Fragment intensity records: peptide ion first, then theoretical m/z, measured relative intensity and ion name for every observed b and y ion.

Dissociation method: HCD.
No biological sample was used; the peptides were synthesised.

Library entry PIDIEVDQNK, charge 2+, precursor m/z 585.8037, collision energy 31
147.113 14 y1
211.144 52 b2
261.156 15 y2
326.171 83 b3
389.214 18 y3
439.255 14 b4
504.241 27 y4
537.277 4 y9(2+)
568.298 20 b5
603.310 27 y5
667.366 6 b6
732.352 39 y6
782.393 6 b7
845.436 25 y7
910.452 2 b8
960.463 100 y8
1073.547 29 y9

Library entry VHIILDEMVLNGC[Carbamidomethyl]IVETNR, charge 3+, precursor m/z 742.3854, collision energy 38
175.119 100 y1
237.135 49 b2
289.162 8 y2
350.219 72 b3
390.210 29 y3
463.303 47 b4
519.252 47 y4
576.387 14 b5
618.321 82 y5
691.414 20 b6
731.405 43 y6
820.456 84 b7
891.435 24 y7
948.457 46 y8
951.497 57 b8
1050.565 24 b9
1062.500 42 y9
1175.584 24 y10

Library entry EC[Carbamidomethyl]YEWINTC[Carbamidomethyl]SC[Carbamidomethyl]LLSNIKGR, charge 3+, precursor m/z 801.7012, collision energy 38
175.119 26 y1
232.140 54 y2
290.081 46 b2
337.701 6 y6(2+)
360.235 34 y3
453.144 20 b3
473.319 16 y4
587.362 26 y5
674.394 100 y6
768.266 9 b5
787.478 77 y7
900.562 38 y8
1060.593 37 y9
1147.625 69 y10
1307.656 38 y11
1408.703 28 y12
1522.746 31 y13
1635.831 7 y14

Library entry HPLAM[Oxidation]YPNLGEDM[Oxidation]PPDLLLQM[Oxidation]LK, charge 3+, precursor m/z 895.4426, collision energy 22
147.113 2 y1
235.119 3 b2
260.197 1 y2
407.232 4 y3
419.240 1 b4
470.721 2 b8(2+)
527.263 6 b9(2+)
535.291 7 y4
543.815 1 y9(2+)
555.774 4 b10(2+)
566.276 2 b5
592.341 100 y10(2+)
620.295 3 b11(2+)
648.375 7 y5
665.859 11 y11(2+)
677.808 24 b12(2+)
723.373 9 y12(2+)
729.339 10 b6
751.326 30 b13(2+)
761.459 6 y6
787.894 3 y13(2+)
799.853 2 b14(2+)
816.405 8 y14(2+)
872.947 4 y15(2+)
905.892 2 b16(2+)
940.435 7 b8
962.434 5 b17(2+)
978.494 5 y17(2+)
989.570 2 y8
1018.976 6 b18(2+)
1053.519 11 b9
1075.518 4 b19(2+)
1086.623 14 y9
1110.540 4 b10
1139.548 1 b20(2+)
1183.676 44 y10
1239.583 7 b11
1269.608 1 b22(2+)
1330.711 2 y11
1354.610 5 b12
1445.738 2 y12
1501.645 22 b13
1574.780 1 y13
1631.802 2 y14

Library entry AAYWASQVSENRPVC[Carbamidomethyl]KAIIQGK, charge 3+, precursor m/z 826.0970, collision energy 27
147.113 2 y1
306.145 18 b3
332.193 7 y3
445.277 8 y4
492.224 16 b4
563.261 10 b5
692.398 8 y12(2+)
756.919 4 y13(2+)
800.435 35 y14(2+)
849.970 24 y15(2+)
913.999 14 y16(2+)
957.515 97 y17(2+)
993.033 100 y18(2+)
1086.073 49 y19(2+)
1113.645 4 y10
1167.605 13 y20(2+)